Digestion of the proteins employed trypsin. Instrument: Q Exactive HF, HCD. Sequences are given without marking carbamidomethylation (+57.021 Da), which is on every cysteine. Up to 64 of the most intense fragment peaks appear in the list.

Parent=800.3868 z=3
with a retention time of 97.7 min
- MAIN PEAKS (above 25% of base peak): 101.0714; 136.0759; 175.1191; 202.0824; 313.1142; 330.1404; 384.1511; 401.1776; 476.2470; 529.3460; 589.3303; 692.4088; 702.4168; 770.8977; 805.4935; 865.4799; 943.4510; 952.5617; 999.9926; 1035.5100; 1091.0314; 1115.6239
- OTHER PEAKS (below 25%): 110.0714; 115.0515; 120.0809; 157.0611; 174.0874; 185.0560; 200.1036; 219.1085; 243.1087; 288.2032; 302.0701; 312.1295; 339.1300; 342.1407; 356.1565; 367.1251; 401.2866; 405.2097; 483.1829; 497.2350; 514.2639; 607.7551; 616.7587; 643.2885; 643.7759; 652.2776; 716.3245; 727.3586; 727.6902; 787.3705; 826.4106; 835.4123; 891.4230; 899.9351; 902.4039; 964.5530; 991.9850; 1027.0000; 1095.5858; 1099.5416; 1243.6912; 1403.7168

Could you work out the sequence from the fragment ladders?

The precursor at m/z 800.3868 with charge 3+ has a neutral mass of 2398.139 Da.

y-ion ladder, read starting at the C-terminus, from H2O plus a proton (19.018):
y1 175.1191: +156.1013 = R
y2 288.2032: +113.0841 = L/I
y3 401.2866: +113.0834 = L/I
y4 529.3460: +128.0594 = Q
y5 692.4088: +163.0628 = Y
y6 805.4935: +113.0847 = L/I
y7 952.5617: +147.0682 = F
y8 1115.6239: +163.0622 = Y
y9 1243.6912: +128.0673 = Q
y10 1403.7168: +160.0256 = C(+57.02)
How far from the last y ion to MH+? 995.43 = a stretch that the mass alone does not identify

b series, N-terminal end first, starting from the mass of a proton (1.007):
b2 202.0824: +201.0751 = maybe N + S; order not shown
b3 330.1404: +128.0580 = Q
b4 401.1776: +71.0372 = A
b5 514.2639: +113.0863 = L/I

b 514.2639 plus y 1403.7168 differs from the neutral mass plus two protons by 482.17 = a stretch that the mass alone does not identify

These singly charged ions give only part of the sequence: (201.0751 Da)QAL(482.17 Da)CQYFLYQLLR. Any L could be I.

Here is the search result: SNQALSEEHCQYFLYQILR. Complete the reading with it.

201.0751: SN, 201.075 by calculation
482.17: SEEH, 482.176 by calculation
Peptide mass: 2398.138 Da (calculated).

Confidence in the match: 0.99
Ion assignments:
Imm-Q 101.0714
Imm-H 110.0714
Imm-F 120.0809
Imm-Y 136.0759
a2+ 174.0874
y1+ 175.1191
b2-NH3+ 185.0560
QA internal 200.1036
b2+ 202.0824
NQ internal 243.1087
y2+ 288.2032
b3-H2O+ 312.1295
b3-NH3+ 313.1142
b3+ 330.1404
b4-NH3+ 384.1511
b4+ 401.1776
y3+ 401.2866
SEEH internal 483.1829
b5-NH3+ 497.2350
b5+ 514.2639
y4+ 529.3460
y5+ 692.4088
y11++ 770.8977
y6+ 805.4935
y12-H2O++ 826.4106
y12++ 835.4123
y13-NH3++ 891.4230
y13++ 899.9351
y14++ 943.4510
y7+ 952.5617
y15++ 999.9926
y16-NH3++ 1027.0000
y16++ 1035.5100
y17-NH3++ 1091.0314
y17++ 1099.5416
y8+ 1115.6239
y9+ 1243.6912
y10+ 1403.7168